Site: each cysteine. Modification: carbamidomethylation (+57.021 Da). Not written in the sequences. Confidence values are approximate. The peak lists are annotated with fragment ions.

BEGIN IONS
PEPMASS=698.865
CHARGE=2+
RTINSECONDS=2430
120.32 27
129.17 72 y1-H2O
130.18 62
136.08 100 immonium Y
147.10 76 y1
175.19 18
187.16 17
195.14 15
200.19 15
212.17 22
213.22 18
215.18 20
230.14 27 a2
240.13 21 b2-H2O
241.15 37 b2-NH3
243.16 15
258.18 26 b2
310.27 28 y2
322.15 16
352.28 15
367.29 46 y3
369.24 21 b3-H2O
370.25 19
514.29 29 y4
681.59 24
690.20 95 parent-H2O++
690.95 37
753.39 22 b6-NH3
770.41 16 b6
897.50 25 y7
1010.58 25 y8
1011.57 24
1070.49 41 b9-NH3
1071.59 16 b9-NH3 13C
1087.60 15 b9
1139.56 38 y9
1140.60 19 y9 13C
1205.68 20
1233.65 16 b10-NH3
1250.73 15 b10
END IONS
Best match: QEELNRIFGYK
Confidence: 0.50
Could also be: QEELNRLFGYK (prob. 0.50)
I/L variants: identical fragment masses.

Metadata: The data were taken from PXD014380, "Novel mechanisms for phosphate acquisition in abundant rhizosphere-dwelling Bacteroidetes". Sampled organism(s): Flavobacterium sp. 316. The sample: strain: DSM2064 (UW101); treatment: phosphate replete; dose: 1.4 mM KH2PO4; medium: Minimal A medium with glucose. The protease used was trypsin. Which instrument? Orbitrap Fusion ETD. The fragment scans are low resolution (about ±0.5 m/z).